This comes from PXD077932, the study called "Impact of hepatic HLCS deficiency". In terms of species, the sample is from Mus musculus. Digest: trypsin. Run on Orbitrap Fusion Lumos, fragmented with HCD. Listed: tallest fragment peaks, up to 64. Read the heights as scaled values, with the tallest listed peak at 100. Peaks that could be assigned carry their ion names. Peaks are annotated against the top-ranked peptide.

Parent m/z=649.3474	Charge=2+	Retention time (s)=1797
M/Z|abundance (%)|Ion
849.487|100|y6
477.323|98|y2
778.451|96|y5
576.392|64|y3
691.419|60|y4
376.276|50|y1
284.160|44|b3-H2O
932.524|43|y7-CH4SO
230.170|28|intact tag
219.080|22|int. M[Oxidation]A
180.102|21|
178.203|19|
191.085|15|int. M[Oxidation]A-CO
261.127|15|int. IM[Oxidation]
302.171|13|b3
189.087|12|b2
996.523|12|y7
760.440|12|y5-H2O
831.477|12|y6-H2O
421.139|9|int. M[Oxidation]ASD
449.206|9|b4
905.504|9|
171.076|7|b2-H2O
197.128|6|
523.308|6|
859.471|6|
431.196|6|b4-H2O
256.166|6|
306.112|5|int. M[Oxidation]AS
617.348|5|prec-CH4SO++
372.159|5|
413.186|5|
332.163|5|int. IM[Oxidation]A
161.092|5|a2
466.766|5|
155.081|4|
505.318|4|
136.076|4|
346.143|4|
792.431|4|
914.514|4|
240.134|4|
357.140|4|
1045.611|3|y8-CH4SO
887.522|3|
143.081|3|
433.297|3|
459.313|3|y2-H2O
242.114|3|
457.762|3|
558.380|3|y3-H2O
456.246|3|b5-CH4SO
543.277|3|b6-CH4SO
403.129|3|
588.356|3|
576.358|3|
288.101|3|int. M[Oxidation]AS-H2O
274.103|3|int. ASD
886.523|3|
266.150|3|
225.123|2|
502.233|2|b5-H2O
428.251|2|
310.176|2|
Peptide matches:
#1 STIM[Oxidation]ASDVTK[TMT6plex] - 99%
Chemical formula: C51[13C]4H97N12[15N]O20S
Calculated mass: 1296.6798 Da
Precursor mass error: +0.3 ppm
Bonds covered: 8 of 9
Source protein: E3 ubiquitin-protein ligase RNF213 (Rnf213, E9Q555)